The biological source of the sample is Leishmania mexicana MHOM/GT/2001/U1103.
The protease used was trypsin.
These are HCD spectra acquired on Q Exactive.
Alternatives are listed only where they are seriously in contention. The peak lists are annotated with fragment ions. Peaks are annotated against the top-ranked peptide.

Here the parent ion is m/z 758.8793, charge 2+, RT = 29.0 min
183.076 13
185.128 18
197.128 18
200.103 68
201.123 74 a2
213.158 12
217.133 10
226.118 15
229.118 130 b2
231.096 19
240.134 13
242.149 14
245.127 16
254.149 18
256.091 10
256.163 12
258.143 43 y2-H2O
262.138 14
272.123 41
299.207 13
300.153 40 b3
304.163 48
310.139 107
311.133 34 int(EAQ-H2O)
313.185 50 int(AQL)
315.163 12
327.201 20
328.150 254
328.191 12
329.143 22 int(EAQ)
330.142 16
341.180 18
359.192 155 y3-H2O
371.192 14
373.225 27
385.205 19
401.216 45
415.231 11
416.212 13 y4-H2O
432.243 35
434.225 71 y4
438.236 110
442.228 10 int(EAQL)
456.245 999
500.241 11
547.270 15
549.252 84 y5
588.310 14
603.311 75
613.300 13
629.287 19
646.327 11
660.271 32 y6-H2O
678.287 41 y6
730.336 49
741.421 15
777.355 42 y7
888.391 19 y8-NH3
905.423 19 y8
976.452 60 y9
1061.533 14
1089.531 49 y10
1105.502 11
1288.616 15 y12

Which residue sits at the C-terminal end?
Lysine, K.

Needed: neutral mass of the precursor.
First m/z − 1.00728, then × 2: 1515.744 Da.

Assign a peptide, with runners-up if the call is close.
VEAQLAQVEN[Deamidated]GTEK
Confidence: very high

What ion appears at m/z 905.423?
m/z 905.423 corresponds to y8, i.e. the last 8 residues (QVENGTEK), charge 1+.

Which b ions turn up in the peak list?
b2 and b3.

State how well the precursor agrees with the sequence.
Expected m/z 758.8781; deviation +1.6 ppm.